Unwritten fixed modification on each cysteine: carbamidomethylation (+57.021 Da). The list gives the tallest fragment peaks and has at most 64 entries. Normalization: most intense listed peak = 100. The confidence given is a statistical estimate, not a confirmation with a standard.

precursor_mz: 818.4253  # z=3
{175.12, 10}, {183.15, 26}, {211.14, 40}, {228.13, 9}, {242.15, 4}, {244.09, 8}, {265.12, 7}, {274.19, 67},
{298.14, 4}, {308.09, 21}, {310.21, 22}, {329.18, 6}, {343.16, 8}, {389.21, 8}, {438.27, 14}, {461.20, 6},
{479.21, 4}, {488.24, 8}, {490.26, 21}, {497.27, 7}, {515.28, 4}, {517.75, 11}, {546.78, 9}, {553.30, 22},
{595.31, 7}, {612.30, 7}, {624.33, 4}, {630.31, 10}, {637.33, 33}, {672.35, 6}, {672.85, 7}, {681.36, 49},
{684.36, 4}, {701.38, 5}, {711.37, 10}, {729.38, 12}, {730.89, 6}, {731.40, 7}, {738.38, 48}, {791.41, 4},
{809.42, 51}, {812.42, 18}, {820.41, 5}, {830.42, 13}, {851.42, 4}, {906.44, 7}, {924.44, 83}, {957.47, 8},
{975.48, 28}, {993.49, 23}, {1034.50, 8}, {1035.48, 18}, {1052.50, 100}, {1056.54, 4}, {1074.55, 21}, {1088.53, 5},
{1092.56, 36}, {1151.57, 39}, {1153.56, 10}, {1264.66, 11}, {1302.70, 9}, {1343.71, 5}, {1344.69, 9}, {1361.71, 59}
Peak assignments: {"y(1)": 175.12, "internal PL-CO": 183.15, "internal PL": 211.14, "internal VQ": 228.13, "b(3)": 242.15, "internal QD": 244.09, "internal TY": 265.12, "y(2)": 274.19, "internal VPL": 310.21, "b(4)": 329.18, "internal VQD": 343.16, "y(3)": 389.21, "internal PLVQ": 438.27, "internal DVTY": 479.21, "y(4)": 490.26, "b(6)-H2O": 497.27, "b(6)": 515.28, "y(9)-H2O^2+": 517.75, "internal PLVQD": 553.30, "b(7)-H2O": 612.30, "internal PLVQDA": 624.33, "b(7)": 630.31, "y(5)": 637.33, "y(12)-H2O^2+": 672.35, "y(12)-H2O^2+ isotope": 672.85, "y(12)^2+": 681.36, "a(8)": 701.38, "b(8)-H2O": 711.37, "b(8)": 729.38, "y(13)^2+": 730.89, "y(13)^2+ isotope": 731.40, "y(6)": 738.38, "y(7)-H2O": 791.41, "y(7)": 809.42, "y(14)^2+": 812.42, "b(9)": 830.42, "y(8)-H2O": 906.44, "y(8)": 924.44, "b(10)-H2O": 975.48, "b(10)": 993.49, "y(9)-NH3": 1035.48, "y(9)": 1052.50, "b(11)-H2O": 1074.55, "b(11)": 1092.56, "y(10)": 1151.57, "y(11)": 1264.66, "b(13)": 1302.70, "y(12)-H2O": 1343.71, "y(12)-NH3": 1344.69, "y(12)": 1361.71}
Match: AGLSSVDVTYVPLVQDATFTDVR
Certainty: near certain
Mods: none; Precursor mass error: +2.2 ppm; Matched intensity: 91%; Bond coverage: 19 of 22; Source protein: Niemann-Pick type C1 domain-containing protein, putative (8052633, B7PQ15); Position in protein: 193-215; Taxon: Ixodes scapularis; Observed mass: 2452.254 Da; Stretches of unproven order: A1-L3, S5-V6

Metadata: Sample conditions: organism: Ixodes scapularis; material: saliva. Peptides were generated by digestion with trypsin. Instrument used: Q Exactive.